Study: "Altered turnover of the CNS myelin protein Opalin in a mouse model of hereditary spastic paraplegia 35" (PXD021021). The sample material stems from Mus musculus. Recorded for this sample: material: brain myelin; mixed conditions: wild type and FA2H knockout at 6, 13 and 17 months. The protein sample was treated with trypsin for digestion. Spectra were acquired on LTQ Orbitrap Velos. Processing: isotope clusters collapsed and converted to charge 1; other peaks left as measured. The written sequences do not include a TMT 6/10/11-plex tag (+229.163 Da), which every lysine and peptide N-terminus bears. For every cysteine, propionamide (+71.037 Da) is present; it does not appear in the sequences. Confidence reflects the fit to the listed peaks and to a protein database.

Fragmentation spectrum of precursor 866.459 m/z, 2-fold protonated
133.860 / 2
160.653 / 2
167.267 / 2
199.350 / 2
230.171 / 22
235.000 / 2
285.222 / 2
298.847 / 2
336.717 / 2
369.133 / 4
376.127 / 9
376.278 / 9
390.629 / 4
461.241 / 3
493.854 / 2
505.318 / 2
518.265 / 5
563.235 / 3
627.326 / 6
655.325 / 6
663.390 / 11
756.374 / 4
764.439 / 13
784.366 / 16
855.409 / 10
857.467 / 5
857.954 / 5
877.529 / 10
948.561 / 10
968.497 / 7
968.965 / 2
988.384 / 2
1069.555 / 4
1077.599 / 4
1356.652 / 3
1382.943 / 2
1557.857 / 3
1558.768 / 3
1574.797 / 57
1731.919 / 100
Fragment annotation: {"y1 +K": 376.278, "y2 +E": 505.318, "y4 +GT": 663.390, "y5 +T": 764.439, "y6 +L": 877.529, "y7 +A": 948.561, "y8 +E": 1077.599, "b2 +GC": 461.241, "b3 +G": 518.265, "b4 +H": 655.325, "b5 +E": 784.366, "b6 +A": 855.409, "b7 +L": 968.497, "b8 +T": 1069.555, "b11 +GTE": 1356.652, "a4": 627.326, "a5": 756.374, "parent-H2O++": 857.467, "parent-NH3++": 857.954, "parent": 1731.919, "tag ion": 230.171}
Likeliest peptide: GCGHEALTGTEK
Assignment confidence: secure, 99%
Intensity explained: 71%
Bonds covered: 9 of 11
Source protein: Myelin proteolipid protein (Plp1, P60202)
Position in protein: 34-45
Species: Mus musculus
Measured neutral mass: 1730.903 Da